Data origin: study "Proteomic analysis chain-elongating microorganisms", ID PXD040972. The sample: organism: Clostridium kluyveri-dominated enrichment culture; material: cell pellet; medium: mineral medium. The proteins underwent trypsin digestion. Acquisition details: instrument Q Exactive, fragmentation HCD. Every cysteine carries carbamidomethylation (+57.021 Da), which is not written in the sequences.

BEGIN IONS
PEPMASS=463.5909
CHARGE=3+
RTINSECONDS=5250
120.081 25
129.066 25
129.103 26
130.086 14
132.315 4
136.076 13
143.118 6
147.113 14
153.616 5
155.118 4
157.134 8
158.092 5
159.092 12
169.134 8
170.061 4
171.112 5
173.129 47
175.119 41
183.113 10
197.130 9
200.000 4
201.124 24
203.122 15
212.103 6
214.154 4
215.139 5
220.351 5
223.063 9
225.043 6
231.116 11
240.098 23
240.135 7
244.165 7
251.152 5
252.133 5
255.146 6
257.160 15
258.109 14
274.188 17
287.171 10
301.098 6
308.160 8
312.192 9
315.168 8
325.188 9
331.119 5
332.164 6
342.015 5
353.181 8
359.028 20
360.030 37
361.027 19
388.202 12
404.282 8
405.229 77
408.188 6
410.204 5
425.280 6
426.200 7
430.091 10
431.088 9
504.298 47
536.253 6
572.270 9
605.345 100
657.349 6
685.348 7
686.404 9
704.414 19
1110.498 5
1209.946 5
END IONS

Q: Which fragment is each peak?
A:
y1 +R: 175.119
y2 +V: 274.188
y3 +M: 405.229
y4 +V: 504.298
y5 +T: 605.345
y6 +V: 704.414
b2 +EQ: 258.109
b6: 572.270
b7 +L: 685.348
y1-NH3: 158.092
y2-NH3: 257.160
y3-NH3: 388.202
y6-H2O: 686.404
b2-H2O: 240.098
b3-H2O: 353.181
b4-H2O: 410.204
int(IG-CO): 143.118
int(IG): 171.112
int(VT-CO): 173.129
int(VT-H2O): 183.113
int(VT): 201.124
int(VM-CO): 203.122
int(VM): 231.116
int(IGSG): 315.168
int(TVM): 332.164

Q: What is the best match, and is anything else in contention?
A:
* EQIGSGLVTVMVR (0.99)

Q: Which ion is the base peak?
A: The peak at m/z 605.345 is the ion y5, which here means the last 5 residues (TVMVR), charge 1+.